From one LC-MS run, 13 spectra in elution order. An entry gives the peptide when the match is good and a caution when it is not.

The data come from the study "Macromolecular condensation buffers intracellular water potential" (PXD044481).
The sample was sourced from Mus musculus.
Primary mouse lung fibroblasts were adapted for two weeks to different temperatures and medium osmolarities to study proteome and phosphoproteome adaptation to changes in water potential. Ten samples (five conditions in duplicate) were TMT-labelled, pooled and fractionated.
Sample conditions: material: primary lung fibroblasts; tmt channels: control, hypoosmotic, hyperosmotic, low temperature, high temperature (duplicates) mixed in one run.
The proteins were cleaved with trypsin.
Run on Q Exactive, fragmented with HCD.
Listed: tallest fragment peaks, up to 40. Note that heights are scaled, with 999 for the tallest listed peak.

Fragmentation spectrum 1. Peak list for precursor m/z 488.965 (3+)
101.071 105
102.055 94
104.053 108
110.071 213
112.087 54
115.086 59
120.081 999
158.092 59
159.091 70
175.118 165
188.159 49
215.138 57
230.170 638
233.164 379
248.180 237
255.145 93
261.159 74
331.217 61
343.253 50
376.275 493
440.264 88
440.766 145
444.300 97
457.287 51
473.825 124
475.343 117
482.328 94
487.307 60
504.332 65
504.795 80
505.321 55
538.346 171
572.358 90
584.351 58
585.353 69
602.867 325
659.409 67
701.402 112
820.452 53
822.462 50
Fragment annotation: 101.071 [imm(Q)], 112.087 [imm(R-NH3)], 158.092 [y1-NH3], 175.118 [y1], 230.170 [cleaved tag], 255.145 [y2-NH3], 343.253 [b1], 440.264 [b6(2+)], 440.766 [b6(2+) M+1], 482.328 [b2-NH3], 584.351 [y5], 585.353 [y5 M+1]
Interpretation: (+229.16)-LRPAPDQLAPR at M+2, 0.45
Precursor neutral mass: 1463.873 Da (M+2 peak)

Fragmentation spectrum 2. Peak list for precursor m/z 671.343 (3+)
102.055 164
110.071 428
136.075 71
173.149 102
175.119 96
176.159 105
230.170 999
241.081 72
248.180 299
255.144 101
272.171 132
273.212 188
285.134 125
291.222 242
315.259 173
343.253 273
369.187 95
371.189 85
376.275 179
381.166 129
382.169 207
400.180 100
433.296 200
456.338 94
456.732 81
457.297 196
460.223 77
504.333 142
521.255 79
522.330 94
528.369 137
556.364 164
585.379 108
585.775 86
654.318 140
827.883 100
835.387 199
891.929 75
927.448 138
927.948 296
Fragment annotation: 102.055 [imm(E)], 230.170 [cleaved tag], 315.259 [a1], 343.253 [b1], 371.189 [internal LEQ], 376.275 [y1], 433.296 [y2], 456.338 [b2], 456.732 [y6(2+)], 504.333 [y3], 521.255 [y7(2+)], 585.379 [b3], 585.775 [y8(2+)], 835.387 [y12(2+)]
Interpretation: (+229.16)-ILEQEEEEEQAGK(+229.16), carrying a sodium ion in place of a proton (+21.982 Da) at an undetermined site, 0.90
Precursor neutral mass: 2011.007 Da

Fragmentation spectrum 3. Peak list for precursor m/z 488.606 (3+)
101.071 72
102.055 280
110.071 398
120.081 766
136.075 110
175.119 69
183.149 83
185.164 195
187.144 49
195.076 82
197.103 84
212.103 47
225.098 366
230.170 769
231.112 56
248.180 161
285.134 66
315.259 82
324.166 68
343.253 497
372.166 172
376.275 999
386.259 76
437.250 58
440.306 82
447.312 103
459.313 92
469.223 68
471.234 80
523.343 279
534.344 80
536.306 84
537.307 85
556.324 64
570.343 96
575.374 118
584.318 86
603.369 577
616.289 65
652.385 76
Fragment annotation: 102.055 [imm(E)], 110.071 [imm(H)], 120.081 [imm(F)], 185.164 [a2], 230.170 [cleaved tag], 324.166 [internal VSH], 372.166 [internal SHF], 376.275 [y1], 437.250 [b4], 471.234 [b8(2+)], 523.343 [y2], 556.324 [a5], 584.318 [b5], 652.385 [y3]
Interpretation: LVSHFVEEFK(+229.16), 0.99
Modifications: a TMT 6/10/11-plex tag on K10; Precursor neutral mass: 1462.796 Da; Stretches of unproven order: L1-H4, V6-E7

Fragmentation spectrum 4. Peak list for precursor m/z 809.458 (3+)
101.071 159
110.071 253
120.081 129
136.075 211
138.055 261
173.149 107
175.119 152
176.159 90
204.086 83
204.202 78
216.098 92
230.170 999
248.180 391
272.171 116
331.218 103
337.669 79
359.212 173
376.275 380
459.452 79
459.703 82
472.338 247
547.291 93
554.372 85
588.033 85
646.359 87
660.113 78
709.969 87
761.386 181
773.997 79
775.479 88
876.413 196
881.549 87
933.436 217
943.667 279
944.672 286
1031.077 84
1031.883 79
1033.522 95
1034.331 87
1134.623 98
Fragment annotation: 101.071 [imm(Q)], 136.075 [imm(Y)], 230.170 [cleaved tag], 331.218 [a1], 359.212 [b1], 376.275 [y1], 472.338 [y4(2+)], 547.291 [b3], 646.359 [b4], 761.386 [b5], 876.413 [b6], 933.436 [b7], 943.667 [y4], 944.672 [y4 M+1]
Interpretation: (+229.16)-ETSVDDGLGSQYPLK(+229.16)K(+229.16) at M+2, 0.98
Modifications: a TMT 6/10/11-plex tag on the N-terminus, a TMT 6/10/11-plex tag on K15 and a TMT 6/10/11-plex tag on K16; Precursor neutral mass: 2425.352 Da (M+2 peak); Stretches of unproven order: T2-S3, L8-Y12, P13-K15

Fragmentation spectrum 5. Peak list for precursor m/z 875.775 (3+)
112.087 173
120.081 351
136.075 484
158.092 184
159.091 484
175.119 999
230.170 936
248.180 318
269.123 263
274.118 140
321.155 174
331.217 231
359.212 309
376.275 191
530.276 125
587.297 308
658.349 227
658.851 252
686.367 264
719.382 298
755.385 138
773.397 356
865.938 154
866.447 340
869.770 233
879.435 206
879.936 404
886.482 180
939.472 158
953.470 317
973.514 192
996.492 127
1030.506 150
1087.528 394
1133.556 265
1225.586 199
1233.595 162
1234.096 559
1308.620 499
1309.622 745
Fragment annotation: 112.087 [imm(R-NH3)], 120.081 [imm(F)], 136.075 [imm(Y)], 158.092 [y1-NH3], 159.091 [imm(W)], 175.119 [y1], 230.170 [cleaved tag], 269.123 [internal PGN], 274.118 [internal SW], 321.155 [y2-NH3], 331.217 [a1], 359.212 [b1], 530.276 [b3], 587.297 [b4], 658.349 [b10(2+)], 658.851 [b10(2+) M+1], 686.367 [b5], 719.382 [y6], 755.385 [b6-H2O], 773.397 [b6], 866.447 [y7], 879.435 [b14(2+)], 879.936 [b14(2+) M+1], 886.482 [b7], 973.514 [b8], 1308.620 [y11], 1309.622 [y11 M+1]
Interpretation: (+229.16)-EGNGVSISWRPSEEFPGNLYR at M+2, 0.99
Modifications: a TMT 6/10/11-plex tag on the N-terminus; Precursor neutral mass: 2624.303 Da (M+2 peak); Stretches of unproven order: G2-N3, W9-R10, P11-E14, P16-Y20

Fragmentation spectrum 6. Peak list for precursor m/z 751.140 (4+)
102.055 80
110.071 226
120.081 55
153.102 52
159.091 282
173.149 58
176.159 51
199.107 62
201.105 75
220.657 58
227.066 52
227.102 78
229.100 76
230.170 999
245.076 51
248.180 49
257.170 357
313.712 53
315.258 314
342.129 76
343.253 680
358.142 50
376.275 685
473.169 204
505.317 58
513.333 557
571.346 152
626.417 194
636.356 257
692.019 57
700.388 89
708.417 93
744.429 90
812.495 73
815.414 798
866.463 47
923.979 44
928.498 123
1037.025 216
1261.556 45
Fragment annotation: 102.055 [imm(E)], 110.071 [imm(H)], 159.091 [imm(W)], 199.107 [internal PE-CO], 201.105 [internal PM-CO], 227.066 [internal ED-H2O], 227.102 [internal PE], 229.100 [internal PM], 230.170 [cleaved tag], 245.076 [internal ED], 257.170 [y2(2+)], 313.712 [y3(2+)], 315.258 [a1], 342.129 [internal PED], 343.253 [b1], 358.142 [internal PME], 376.275 [y1], 473.169 [internal PMED], 513.333 [y2], 571.346 [b3], 626.417 [y3], 700.388 [b4], 744.429 [y8(2+)], 812.495 [y4], 815.414 [b5], 866.463 [y10(2+)], 923.979 [y11(2+)], 928.498 [b6], 1037.025 [y13(2+)]
Interpretation: (+229.16)-IPMEDIPEDEDK(+229.16)C(+57.02)SAWLHK(+229.16) at M+1, 0.99
Modifications: a TMT 6/10/11-plex tag on the N-terminus, a TMT 6/10/11-plex tag on K12, carbamidomethylation on C13 and a TMT 6/10/11-plex tag on K19; Precursor neutral mass: 3000.531 Da (M+1 peak); Stretches of unproven order: P2-M3, P7-E8, E10-D11, K12-A15

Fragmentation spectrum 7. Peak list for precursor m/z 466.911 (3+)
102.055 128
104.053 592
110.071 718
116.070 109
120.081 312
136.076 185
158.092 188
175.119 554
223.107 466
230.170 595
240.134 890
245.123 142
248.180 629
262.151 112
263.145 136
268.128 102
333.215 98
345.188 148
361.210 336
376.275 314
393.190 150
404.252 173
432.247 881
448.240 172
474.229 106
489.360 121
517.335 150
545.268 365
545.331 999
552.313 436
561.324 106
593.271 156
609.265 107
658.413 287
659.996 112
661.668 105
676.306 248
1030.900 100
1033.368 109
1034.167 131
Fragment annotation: 102.055 [imm(E)], 104.053 [imm(M)], 158.092 [y1-NH3], 175.119 [y1], 230.170 [cleaved tag], 245.123 [y2-NH3], 262.151 [y2], 333.215 [a1], 361.210 [b1], 393.190 [y3], 404.252 [a2], 432.247 [b2], 517.335 [a3], 545.331 [b3], 593.271 [y5], 658.413 [b4], 676.306 [y6-CH4SO]
Interpretation: (+229.16)-MALLM(+15.99)AEMSR at M+1, 0.99
Modifications: a TMT 6/10/11-plex tag on the N-terminus and oxidation on M5; Precursor neutral mass: 1397.711 Da (M+1 peak); Stretches of unproven order: A6-E7

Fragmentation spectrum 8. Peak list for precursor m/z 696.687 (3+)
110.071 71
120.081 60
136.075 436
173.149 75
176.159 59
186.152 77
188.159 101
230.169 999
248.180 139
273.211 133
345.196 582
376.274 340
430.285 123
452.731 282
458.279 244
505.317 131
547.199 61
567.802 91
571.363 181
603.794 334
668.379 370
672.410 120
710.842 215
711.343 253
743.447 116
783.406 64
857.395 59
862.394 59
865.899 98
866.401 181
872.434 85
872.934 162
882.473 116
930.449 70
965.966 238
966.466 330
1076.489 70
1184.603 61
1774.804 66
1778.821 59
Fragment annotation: 136.075 [imm(Y)], 230.169 [cleaved tag], 345.196 [b1], 376.274 [y1], 430.285 [a2], 458.279 [b2], 505.317 [y2], 571.363 [b3], 668.379 [y3], 672.410 [b4], 743.447 [b5], 783.406 [y4], 872.434 [y12(2+)], 872.934 [y12(2+) M+1], 882.473 [y5]
Interpretation: (+229.16)-DLLTAYYDVDYEK(+229.16) with a sodium ion in place of a proton (+21.982 Da) (unlocalised), 0.90
Precursor neutral mass: 2087.039 Da

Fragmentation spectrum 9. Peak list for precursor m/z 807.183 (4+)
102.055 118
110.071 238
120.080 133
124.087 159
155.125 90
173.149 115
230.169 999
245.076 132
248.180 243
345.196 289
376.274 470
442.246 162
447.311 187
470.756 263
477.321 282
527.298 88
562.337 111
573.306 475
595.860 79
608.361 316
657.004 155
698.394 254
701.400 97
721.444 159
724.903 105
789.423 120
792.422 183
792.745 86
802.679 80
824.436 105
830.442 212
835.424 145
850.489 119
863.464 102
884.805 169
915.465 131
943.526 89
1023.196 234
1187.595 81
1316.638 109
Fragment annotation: 102.055 [imm(E)], 110.071 [imm(H)], 120.080 [imm(F)], 230.169 [cleaved tag], 345.196 [b1], 376.274 [y1], 477.321 [y2], 573.306 [b3], 595.860 [b6(2+)], 608.361 [y3], 698.394 [y9(2+)], 721.444 [y4], 724.903 [b8(2+)], 789.423 [b9(2+)], 802.679 [prec-NH3(4+)], 824.436 [y11(2+)], 835.424 [b16(3+)], 850.489 [y5], 884.805 [y17(3+)], 915.465 [b11(2+)]
Interpretation: (+229.16)-DIDFLK(+229.16)EEEHDRFLEEIMTK(+229.16) at M+1, 0.99
Modifications: a TMT 6/10/11-plex tag on the N-terminus, a TMT 6/10/11-plex tag on K6 and a TMT 6/10/11-plex tag on K20; Precursor neutral mass: 3224.703 Da (M+1 peak); Stretches of unproven order: I2-D3, F4-K6, H10-D11, R12-E15

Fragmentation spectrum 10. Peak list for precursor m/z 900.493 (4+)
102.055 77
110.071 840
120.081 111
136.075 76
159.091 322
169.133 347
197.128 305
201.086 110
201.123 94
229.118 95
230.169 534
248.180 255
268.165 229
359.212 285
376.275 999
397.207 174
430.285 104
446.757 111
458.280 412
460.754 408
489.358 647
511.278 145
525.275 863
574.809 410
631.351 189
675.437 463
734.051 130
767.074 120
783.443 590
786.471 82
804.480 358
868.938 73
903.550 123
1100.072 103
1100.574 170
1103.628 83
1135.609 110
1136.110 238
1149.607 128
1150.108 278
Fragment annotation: 102.055 [imm(E)], 110.071 [imm(H)], 159.091 [imm(W)], 169.133 [internal VP-CO], 197.128 [internal VP], 201.086 [internal AE], 201.123 [internal LD-CO], 229.118 [internal LD], 230.169 [cleaved tag], 268.165 [internal PVA], 359.212 [b1], 376.275 [y1], 397.207 [internal PVAE], 430.285 [a2], 458.280 [b2], 460.754 [b6(2+)], 489.358 [y2], 525.275 [b7(2+)], 574.809 [b8(2+)], 631.351 [b9(2+)], 675.437 [y3], 783.443 [b5], 786.471 [y4-H2O], 804.480 [y4], 903.550 [y5], 1100.072 [b17(2+)], 1100.574 [b17(2+) M+1], 1103.628 [y7], 1149.607 [b18(2+)], 1150.108 [b18(2+) M+1]
Interpretation: (+229.16)-EVPLDHEVLLQC(+57.02)RPPEGVPVAEVEWLK(+229.16) at M+2, 0.98
Modifications: a TMT 6/10/11-plex tag on the N-terminus, carbamidomethylation on C12 and a TMT 6/10/11-plex tag on K27; Precursor neutral mass: 3597.943 Da (M+2 peak); Stretches of unproven order: P3-D5, L10-G17, P19-V20, A21-E22

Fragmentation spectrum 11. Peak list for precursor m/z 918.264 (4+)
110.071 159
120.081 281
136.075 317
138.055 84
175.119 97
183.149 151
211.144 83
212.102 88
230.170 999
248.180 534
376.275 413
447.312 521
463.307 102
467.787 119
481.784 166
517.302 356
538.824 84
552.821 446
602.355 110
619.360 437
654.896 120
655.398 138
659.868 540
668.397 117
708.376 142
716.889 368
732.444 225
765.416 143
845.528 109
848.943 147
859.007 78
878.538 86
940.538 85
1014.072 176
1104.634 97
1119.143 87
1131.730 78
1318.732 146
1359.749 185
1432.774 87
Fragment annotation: 120.081 [imm(F)], 136.075 [imm(Y)], 183.149 [internal PI-CO], 211.144 [internal PI], 212.102 [internal NP], 230.170 [cleaved tag], 376.275 [y1], 447.312 [y2], 481.784 [b7(2+)], 517.302 [b8(2+)], 552.821 [b9(2+)], 602.355 [b10(2+)], 619.360 [y4], 659.868 [b11(2+)], 668.397 [internal FYK(+229.16)], 708.376 [b12-NH3(2+)], 716.889 [b12(2+)], 732.444 [y5], 765.416 [b13(2+)], 845.528 [y6], 859.007 [y12(2+)], 878.538 [internal PIFYK(+229.16)], 940.538 [y13(2+)], 1014.072 [y14(2+)], 1104.634 [b9], 1119.143 [y16(2+)], 1318.732 [b11], 1359.749 [y11], 1432.774 [b12]
Interpretation: (+229.16)-RSLGVGYAAVDNPIFYK(+229.16)PNTAMLLGDAK(+229.16) at M+1, 0.99
Modifications: a TMT 6/10/11-plex tag on the N-terminus, a TMT 6/10/11-plex tag on K17 and a TMT 6/10/11-plex tag on K28; Precursor neutral mass: 3669.027 Da (M+1 peak); Stretches of unproven order: R1-Y7, P18-M22, G25-D26

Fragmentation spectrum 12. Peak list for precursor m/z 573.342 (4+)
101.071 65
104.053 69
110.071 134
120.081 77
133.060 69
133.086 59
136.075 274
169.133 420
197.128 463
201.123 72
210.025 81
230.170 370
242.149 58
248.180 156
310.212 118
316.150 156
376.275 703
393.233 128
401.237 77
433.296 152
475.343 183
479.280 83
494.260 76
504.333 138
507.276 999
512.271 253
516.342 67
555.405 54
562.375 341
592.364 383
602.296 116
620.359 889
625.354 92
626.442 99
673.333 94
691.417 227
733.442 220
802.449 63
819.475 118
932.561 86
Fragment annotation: 101.071 [imm(Q)], 136.075 [imm(Y)], 169.133 [internal PV-CO], 197.128 [internal PV], 201.123 [internal LS], 230.170 [cleaved tag], 242.149 [internal LQ], 310.212 [internal IPV], 316.150 [internal LSD], 376.275 [y1], 393.233 [b1], 401.237 [y5-H2O(2+)], 475.343 [y2], 479.280 [a2], 507.276 [b2], 512.271 [internal PVLSD], 562.375 [y3], 592.364 [a3], 620.359 [b3], 625.354 [internal PVLSDI], 691.417 [y4], 733.442 [b4], 802.449 [y5-NH3], 819.475 [y5], 932.561 [y6]
Interpretation: (+229.16)-YNIIPVLSDILQESVK(+229.16) at M+1, 0.99
Modifications: a TMT 6/10/11-plex tag on the N-terminus and a TMT 6/10/11-plex tag on K16; Precursor neutral mass: 2289.339 Da (M+1 peak); Stretches of unproven order: P5-I10

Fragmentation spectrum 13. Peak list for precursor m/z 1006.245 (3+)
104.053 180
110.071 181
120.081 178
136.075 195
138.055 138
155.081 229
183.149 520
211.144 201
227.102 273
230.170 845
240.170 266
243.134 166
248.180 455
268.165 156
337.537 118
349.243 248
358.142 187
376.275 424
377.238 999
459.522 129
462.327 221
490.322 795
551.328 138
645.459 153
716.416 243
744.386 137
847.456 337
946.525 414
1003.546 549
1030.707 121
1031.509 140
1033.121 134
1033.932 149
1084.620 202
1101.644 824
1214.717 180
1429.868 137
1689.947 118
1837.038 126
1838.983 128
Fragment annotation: 104.053 [imm(M)], 120.081 [imm(F)], 155.081 [internal GP], 183.149 [internal IP-CO], 211.144 [internal IP], 227.102 [internal PE], 230.170 [cleaved tag], 243.134 [internal LE], 268.165 [internal GPI], 349.243 [a1], 358.142 [internal PEM], 376.275 [y1], 377.238 [b1], 462.327 [a2], 490.322 [b2], 551.328 [y7(2+)], 645.459 [y3], 716.416 [b4], 847.456 [b5], 946.525 [b6], 1003.546 [b7], 1084.620 [y17(2+)], 1101.644 [y7], 1214.717 [y8]
Interpretation: (+229.16)-FIPEMVGPILEMTLIPETELRK(+229.16) at M+2, 0.90
Modifications: a TMT 6/10/11-plex tag on the N-terminus and a TMT 6/10/11-plex tag on K22; Precursor neutral mass: 3015.713 Da (M+2 peak); Stretches of unproven order: P3-E4, P8-L14, P16-E19, L20-R21